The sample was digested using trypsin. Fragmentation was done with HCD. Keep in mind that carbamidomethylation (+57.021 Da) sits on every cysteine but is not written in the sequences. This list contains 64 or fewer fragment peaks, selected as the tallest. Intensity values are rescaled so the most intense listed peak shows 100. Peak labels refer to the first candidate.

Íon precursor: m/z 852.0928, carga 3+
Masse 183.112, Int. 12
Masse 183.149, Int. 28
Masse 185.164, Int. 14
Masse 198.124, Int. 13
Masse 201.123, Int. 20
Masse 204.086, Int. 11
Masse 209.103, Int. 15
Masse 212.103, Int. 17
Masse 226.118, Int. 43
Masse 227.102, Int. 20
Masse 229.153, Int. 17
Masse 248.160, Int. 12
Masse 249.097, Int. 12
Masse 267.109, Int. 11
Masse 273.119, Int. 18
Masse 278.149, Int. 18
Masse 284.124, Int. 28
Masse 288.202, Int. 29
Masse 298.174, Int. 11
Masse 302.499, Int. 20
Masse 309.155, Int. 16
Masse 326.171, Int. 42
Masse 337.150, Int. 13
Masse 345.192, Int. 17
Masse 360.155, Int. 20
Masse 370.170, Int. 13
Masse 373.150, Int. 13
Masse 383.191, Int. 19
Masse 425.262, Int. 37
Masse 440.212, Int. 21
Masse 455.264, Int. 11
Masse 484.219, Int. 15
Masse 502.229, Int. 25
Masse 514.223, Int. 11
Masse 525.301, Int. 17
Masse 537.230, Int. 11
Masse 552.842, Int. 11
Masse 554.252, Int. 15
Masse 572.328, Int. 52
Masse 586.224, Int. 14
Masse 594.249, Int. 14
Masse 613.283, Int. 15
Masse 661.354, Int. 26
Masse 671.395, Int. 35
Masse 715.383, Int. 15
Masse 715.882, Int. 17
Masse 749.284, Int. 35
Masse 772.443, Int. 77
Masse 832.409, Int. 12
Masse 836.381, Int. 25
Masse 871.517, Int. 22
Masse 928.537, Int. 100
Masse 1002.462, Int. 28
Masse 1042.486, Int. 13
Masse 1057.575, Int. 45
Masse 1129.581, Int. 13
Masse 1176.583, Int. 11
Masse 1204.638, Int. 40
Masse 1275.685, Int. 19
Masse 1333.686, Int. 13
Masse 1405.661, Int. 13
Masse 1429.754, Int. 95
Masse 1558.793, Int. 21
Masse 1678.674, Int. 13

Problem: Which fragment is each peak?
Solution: 288.202 is y2 | 425.262 is y3 | 572.328 is y4 | 671.395 is y5 | 772.443 is y6 | 871.517 is y7 | 928.537 is y8 | 1057.575 is y9 | 1204.638 is y10 | 1275.685 is y11 | 1429.754 is y13 | 715.383 is y13(2+) | 1558.793 is y14 | 273.119 is b3 | 370.170 is b4 | 183.112 is internal VT-H2O | 201.123 is internal VT | 212.103 is internal NP | 226.118 is internal PGA | 227.102 is internal EP | 284.124 is internal EPG | 326.171 is internal PLD | 440.212 is internal NPLD | 502.229 is internal PGAFE | 554.252 is internal PLDNN | 715.882 is y13(2+) isotope

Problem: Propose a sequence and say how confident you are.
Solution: {"SANPLDNNGIEPGAFEGVTVFHIR": 0.99}